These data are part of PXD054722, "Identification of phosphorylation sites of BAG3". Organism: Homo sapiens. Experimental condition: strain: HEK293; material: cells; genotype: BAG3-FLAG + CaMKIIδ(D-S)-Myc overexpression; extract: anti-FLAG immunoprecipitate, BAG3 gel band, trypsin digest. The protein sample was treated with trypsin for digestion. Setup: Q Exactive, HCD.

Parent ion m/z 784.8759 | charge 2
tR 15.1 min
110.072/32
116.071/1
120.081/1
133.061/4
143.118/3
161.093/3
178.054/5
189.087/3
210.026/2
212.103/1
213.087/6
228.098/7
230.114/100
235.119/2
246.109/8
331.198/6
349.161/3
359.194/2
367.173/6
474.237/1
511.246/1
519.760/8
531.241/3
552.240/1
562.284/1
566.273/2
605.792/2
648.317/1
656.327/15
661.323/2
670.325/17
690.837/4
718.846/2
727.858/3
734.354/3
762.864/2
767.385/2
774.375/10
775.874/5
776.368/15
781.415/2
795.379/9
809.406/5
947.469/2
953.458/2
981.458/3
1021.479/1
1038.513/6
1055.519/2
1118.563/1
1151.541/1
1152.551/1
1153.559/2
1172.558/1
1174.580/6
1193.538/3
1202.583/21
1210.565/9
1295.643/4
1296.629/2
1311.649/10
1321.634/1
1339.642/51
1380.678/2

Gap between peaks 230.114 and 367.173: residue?
Observed difference: 137.059. Matching residue: histidine (H). Residue mass: 137.059.

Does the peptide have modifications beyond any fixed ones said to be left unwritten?
No, none.

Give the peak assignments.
[(133.06, "y1"), (230.11, "y2"), (367.17, "y3"), (795.38, "y7"), (1038.51, "y9"), (519.76, "y9 2+"), (1210.57, "y11"), (1380.68, "y13"), (690.84, "y13 2+"), (734.35, "y14 2+"), (189.09, "b2"), (246.11, "b3"), (359.19, "b4"), (531.24, "b6"), (774.38, "b8"), (1055.52, "b11"), (1202.58, "b12"), (1339.64, "b13"), (670.33, "b13 2+"), (718.85, "b14 2+"), (212.10, "y2-H2O"), (213.09, "y2-NH3"), (349.16, "y3-H2O"), (1021.48, "y9-NH3"), (511.25, "y9-NH3 2+"), (1193.54, "y11-NH3"), (228.10, "b3-H2O"), (1321.63, "b13-H2O"), (661.32, "b13-H2O 2+"), (161.09, "a2"), (331.20, "a4"), (1174.58, "a12"), (1311.65, "a13"), (775.87, "precursor-H2O 2+"), (776.37, "precursor-NH3 2+"), (235.12, "internal HP"), (566.27, "internal PPSFH"), (110.07, "immonium H"), (120.08, "immonium F")]

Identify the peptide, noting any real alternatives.
TSGIGDSRPPSFHPN
Match probability: 0.99

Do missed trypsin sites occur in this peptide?
None were missed.

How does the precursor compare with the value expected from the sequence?
A theoretical m/z of 784.8762 puts the error at -0.4 ppm.

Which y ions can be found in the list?
y1, y2, y3, y7, y9, y11, y13 and y14.